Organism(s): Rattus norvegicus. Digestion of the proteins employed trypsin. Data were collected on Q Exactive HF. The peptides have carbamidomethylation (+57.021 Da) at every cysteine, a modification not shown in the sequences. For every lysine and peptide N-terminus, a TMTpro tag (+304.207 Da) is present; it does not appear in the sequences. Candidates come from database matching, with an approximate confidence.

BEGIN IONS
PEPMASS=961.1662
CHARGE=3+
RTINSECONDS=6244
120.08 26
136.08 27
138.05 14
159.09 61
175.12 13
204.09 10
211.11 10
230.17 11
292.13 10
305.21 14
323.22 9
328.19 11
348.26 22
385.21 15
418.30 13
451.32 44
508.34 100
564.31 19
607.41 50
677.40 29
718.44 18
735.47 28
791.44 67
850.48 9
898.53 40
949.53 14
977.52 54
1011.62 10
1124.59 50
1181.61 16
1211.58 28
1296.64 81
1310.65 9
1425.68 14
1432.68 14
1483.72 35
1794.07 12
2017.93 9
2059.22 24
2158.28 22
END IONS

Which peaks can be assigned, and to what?
mz,ion
451.32,y1 +K
508.34,y2 +G
607.41,y3 +V
735.47,y4 +Q
898.53,y5 +Y
1011.62,y6 +L
564.31,b2 +CV
677.40,b3 +L
791.44,b4 +N
977.52,b5 +W
1124.59,b6 +F
1181.61,b7 +G
1296.64,b8 +D
718.44,y4-NH3
949.53,a5
292.13,int. YQ
120.08,immonium F
136.08,immonium Y
159.09,immonium W
305.21,tag ion

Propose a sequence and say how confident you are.
CVLNWFGDWSTEALYQVGK
Probability: 0.99

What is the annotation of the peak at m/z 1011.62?
That's y6 at m/z 1011.62, in other words the last 6 residues (LYQVGK), charge 1+.

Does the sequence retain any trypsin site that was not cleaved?
None present.

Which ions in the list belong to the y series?
y1, y2, y3, y4, y5 and y6.

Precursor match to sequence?
Calculated m/z 961.1661 implies an error of +0.1 ppm.